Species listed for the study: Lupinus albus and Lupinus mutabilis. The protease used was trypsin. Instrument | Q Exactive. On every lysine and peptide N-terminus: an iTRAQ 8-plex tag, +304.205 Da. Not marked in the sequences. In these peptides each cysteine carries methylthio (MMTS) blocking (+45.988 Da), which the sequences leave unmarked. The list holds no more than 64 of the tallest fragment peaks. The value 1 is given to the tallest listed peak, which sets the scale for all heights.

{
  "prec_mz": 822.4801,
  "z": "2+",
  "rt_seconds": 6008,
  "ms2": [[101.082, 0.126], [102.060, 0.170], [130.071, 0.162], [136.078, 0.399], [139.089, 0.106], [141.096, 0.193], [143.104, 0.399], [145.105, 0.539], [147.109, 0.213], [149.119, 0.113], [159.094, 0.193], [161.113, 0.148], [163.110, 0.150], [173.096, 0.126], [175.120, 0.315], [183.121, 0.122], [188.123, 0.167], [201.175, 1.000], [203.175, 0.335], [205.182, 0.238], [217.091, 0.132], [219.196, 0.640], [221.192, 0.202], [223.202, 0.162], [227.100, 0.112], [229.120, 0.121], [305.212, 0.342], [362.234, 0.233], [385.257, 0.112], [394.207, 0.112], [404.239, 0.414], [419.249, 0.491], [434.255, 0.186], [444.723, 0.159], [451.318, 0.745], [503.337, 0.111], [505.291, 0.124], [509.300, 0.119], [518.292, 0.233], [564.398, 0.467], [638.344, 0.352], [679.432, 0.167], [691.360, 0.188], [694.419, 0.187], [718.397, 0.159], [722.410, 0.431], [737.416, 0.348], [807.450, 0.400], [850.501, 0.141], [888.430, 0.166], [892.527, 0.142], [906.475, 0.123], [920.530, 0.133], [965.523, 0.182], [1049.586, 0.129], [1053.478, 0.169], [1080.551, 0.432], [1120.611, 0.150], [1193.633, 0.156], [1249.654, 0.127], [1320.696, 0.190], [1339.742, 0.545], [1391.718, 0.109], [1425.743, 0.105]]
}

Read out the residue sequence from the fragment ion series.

The precursor ion at m/z 822.4801 carries charge 2+, so its neutral mass is 1642.946 Da.

y series, read from the C-terminus, beginning at water plus a proton (19.018):
y1 451.318: +432.300 = K(+304.21)
y2 564.398: +113.080 = L/I
y3 679.432: +115.034 = D
From: last y ion; to: whole peptide (MH+); difference: 964.52 = an open gap

b ladder, read from the N-terminal end, beginning with a proton (1.007):
b1 362.234: +361.227 = G with the terminal +304.21
b2 509.300: +147.066 = F
b3 638.344: +129.044 = E
b4 737.416: +99.072 = V
b5 850.501: +113.085 = L/I
b6 965.523: +115.022 = D
b7 1080.551: +115.028 = D
b8 1193.633: +113.082 = L/I
Delta mass, final b ion to full peptide (MH+ minus water): 432.31 = K(+304.21)

The peptide that matches is GFEVIDDIK, with a calculated mass of 1642.939 Da. The steps do not tell L from I, so the letters chosen there are not shown by the ladders.

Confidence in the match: firm
Annotation: 451.318 [y1], 564.398 [y2], 1080.551 [b7], 638.344 [b3], 737.416 [b4], 305.212 [tag ion], 362.234 [b1], 965.523 [b6], 679.432 [y3], 1193.633 [b8], 850.501 [b5], 509.300 [b2]